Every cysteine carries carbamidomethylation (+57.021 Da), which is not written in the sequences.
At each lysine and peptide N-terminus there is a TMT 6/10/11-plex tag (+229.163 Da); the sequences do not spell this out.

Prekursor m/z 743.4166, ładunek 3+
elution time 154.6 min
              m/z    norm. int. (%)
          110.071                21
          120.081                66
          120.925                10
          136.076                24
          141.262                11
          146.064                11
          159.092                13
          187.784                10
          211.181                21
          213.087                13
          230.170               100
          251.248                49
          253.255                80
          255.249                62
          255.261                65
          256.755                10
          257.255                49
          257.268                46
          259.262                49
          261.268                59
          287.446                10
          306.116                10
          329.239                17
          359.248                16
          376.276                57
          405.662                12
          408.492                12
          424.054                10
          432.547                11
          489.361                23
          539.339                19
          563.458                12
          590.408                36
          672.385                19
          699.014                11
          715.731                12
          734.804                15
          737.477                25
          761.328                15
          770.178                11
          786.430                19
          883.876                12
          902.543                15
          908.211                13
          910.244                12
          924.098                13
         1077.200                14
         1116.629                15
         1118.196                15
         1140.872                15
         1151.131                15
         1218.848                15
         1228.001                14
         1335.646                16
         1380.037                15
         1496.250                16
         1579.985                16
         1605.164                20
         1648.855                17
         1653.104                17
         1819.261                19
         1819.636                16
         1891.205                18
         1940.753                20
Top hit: VTNQNTFQTDLFTLK - firm
PTMs: only the fixed ones | Precursor mass error: +1.1 ppm | Intensity explained: 25% | Backbone bonds with an ion: 7 of 14 | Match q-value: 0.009 | Protein match: ZP domain-containing protein (MGAL_10B063620, A0A8B6BRI8) | Residues: 246-260 | Neutral mass: 2227.228 Da | Residues whose order the peaks leave open: T2-Q4, T6-L11
Fragment annotation: 376.276 = y1; 489.361 = y2; 590.408 = y3; 737.477 = y4; 329.239 = b1; 672.385 = b4; 786.430 = b5; 359.248 = y1-NH3; 120.081 = Imm-F; 230.170 = tag ion

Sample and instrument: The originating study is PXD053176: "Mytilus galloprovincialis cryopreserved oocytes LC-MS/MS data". The sample was sourced from Mytilus galloprovincialis. Experimental condition: material: oocytes; multiplexed conditions: seawater control, DMSO 1.5 M, ethylene glycol 1.5 M, each cryoprotectant with flash freezing or monitored slow freezing; fraction: 6. Protease: trypsin. For these measurements the instrument was LTQ Orbitrap Elite.